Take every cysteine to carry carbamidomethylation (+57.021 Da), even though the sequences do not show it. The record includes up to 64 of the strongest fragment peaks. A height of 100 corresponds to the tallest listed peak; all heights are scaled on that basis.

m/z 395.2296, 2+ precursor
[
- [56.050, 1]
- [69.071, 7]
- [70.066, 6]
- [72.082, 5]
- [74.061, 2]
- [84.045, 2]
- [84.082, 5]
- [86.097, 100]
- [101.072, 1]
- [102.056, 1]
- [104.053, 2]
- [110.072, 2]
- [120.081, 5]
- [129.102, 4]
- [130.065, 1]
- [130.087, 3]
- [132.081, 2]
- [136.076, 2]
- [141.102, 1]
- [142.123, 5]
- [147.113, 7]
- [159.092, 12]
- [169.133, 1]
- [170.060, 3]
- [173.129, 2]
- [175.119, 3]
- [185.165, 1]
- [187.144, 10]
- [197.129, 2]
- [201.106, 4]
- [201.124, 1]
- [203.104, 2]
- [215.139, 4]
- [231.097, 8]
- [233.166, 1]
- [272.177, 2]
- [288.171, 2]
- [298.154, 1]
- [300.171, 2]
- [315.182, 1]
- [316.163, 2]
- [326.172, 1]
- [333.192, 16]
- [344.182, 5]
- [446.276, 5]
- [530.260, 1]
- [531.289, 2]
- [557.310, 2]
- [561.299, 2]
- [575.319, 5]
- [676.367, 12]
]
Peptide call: ITEALSR
Estimated confidence: 40%
Runners-up: ITETVAR 20%; other 40%
Peak annotations, assuming the first: T immonium = 74.061, E-H2O immonium = 84.045, L/I immonium = 86.097, E immonium = 102.056, int LS-CO = 173.129, y1 = 175.119, a2 = 187.144, b2-H2O = 197.129, int LS = 201.124, int TE-CO = 203.104, b2 = 215.139, int TE = 231.097, b3-H2O = 326.172, b3 = 344.182, y4 = 446.276, y5-H2O = 557.310, y5 = 575.319, y6 = 676.367

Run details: The proteins were cleaved with trypsin. The spectra were recorded with HCD fragmentation.